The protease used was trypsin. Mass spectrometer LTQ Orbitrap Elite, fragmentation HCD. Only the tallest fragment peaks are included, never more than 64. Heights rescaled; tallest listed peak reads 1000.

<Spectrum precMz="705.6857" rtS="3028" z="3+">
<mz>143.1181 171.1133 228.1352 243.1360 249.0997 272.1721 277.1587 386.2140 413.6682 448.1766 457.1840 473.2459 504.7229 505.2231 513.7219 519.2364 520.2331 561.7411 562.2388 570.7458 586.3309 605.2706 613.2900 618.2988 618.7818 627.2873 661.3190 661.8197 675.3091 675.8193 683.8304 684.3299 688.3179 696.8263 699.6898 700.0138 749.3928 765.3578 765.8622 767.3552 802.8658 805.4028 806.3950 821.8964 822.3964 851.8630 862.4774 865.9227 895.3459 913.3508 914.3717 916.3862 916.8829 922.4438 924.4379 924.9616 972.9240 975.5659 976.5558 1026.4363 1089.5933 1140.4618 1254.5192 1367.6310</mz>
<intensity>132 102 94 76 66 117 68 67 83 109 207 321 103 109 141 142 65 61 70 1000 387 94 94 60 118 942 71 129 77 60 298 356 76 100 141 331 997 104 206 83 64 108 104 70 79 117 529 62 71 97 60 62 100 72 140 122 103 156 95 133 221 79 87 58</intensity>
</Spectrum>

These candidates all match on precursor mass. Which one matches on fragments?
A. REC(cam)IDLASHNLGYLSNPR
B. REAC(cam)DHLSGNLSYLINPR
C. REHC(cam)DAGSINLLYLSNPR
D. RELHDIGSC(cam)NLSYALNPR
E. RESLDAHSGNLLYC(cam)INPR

Final answer: C, REHC(cam)DAGSINLLYLSNPR.

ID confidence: high
Annotated peaks: 228.1352 -> internal-IN; 272.1721 -> y2; 386.2140 -> y3; 413.6682 -> b7^2; 448.1766 -> b8-18^2; 457.1840 -> b8^2; 473.2459 -> y4; 504.7229 -> b9-18^2; 505.2231 -> b9-18^2 M+1; 513.7219 -> b9^2; 561.7411 -> b10-18^2; 562.2388 -> b10-17^2; 570.7458 -> b10^2; 586.3309 -> y5; 618.7818 -> b11-17^2; 627.2873 -> b11^2; 675.3091 -> b12-17^2; 683.8304 -> b12^2; 684.3299 -> b12^2 M+1; 699.6898 -> precursor-18^3; 700.0138 -> precursor-17^3; 749.3928 -> y6; 765.3578 -> b13^2; 821.8964 -> b14^2; 822.3964 -> b14^2 M+1; 862.4774 -> y7; 895.3459 -> b8-18; 913.3508 -> b8; 922.4438 -> b16^2; 975.5659 -> y8; 1026.4363 -> b9; 1089.5933 -> y9